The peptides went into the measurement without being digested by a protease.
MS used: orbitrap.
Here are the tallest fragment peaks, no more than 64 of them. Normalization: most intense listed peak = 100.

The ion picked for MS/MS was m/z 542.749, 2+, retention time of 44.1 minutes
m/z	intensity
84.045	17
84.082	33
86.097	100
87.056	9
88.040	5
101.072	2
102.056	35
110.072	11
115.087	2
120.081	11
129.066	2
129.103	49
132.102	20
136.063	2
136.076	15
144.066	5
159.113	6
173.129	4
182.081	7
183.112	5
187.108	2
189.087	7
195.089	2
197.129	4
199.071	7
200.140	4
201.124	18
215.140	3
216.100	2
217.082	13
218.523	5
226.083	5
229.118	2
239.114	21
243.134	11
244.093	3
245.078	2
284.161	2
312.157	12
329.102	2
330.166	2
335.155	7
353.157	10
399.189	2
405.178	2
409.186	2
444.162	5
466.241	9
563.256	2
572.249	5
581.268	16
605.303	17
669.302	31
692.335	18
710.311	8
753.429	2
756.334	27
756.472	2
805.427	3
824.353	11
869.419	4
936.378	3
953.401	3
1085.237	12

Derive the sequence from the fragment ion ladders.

The 2+ precursor at m/z 542.749 corresponds to a neutral mass of 1083.483 Da.

The b series goes from the N-terminus, and its starting value is a proton (1.007):
b2 239.114: +238.107 = maybe H + T; order not shown
b3 353.157: +114.043 = N
b4 466.241: +113.084 = L/I
b5 581.268: +115.027 = D
b6 710.311: +129.043 = E
b7 824.353: +114.042 = N
b8 953.401: +129.048 = E
The whole peptide (MH+ - H2O) lies 113.08 above the last b ion, matching L/I

Partial sequence: [gap 238.107]NLDENEL. Mass does not tell L from I, so L stands for either.

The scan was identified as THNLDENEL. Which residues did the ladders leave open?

238.107 = TH (calculated 238.107)
The whole peptide comes to 1083.483 Da, against 1083.483 measured.

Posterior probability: 99%
Peak annotations: 84.045 is imm(E-H2O); 86.097 is imm(L/I); 87.056 is imm(N); 88.040 is imm(D); 102.056 is imm(E); 110.072 is imm(H); 132.102 is y1; 239.114 is b2; 243.134 is y2-H2O; 353.157 is b3; 466.241 is b4; 563.256 is b5-H2O; 581.268 is b5; 710.311 is b6; 824.353 is b7; 936.378 is b8-NH3; 953.401 is b8